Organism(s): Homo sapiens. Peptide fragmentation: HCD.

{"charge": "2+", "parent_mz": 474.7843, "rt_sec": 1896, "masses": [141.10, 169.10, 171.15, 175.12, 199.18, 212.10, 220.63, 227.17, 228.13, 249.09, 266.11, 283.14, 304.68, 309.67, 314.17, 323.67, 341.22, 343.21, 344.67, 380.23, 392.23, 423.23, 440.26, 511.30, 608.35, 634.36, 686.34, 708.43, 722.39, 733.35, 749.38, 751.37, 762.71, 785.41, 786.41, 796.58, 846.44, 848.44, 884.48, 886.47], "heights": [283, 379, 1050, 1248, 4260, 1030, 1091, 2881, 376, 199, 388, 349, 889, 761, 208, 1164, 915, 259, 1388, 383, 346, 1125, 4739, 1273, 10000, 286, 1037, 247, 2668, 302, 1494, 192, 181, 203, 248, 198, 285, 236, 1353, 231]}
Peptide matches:
1. LLNPAPPAR, probability 99%
Elemental formula: C43H73N13O11
Monoisotopic mass: 947.5553 Da
Share of listed intensity explained: 73%
Cleavages seen: 6 of 8
Protein: CCR4-NOT transcription complex subunit 11 (CNOT11, Q9UKZ1)
Position in protein: 152-160
Taxon: Homo sapiens
Measured neutral mass: 947.554 Da
Order taken from the database: P7-A8
Assigned peaks: 141.10 int PA-CO, 169.10 int PA, 175.12 y1, 199.18 a2, 212.10 int NP, 220.63 y4(2+), 227.17 b2, 228.13 int LN, 283.14 int NPA, 304.68 y6(2+), 341.22 b3, 343.21 y3, 423.23 y4-NH3, 440.26 y4, 511.30 y5, 608.35 y6, 722.39 y7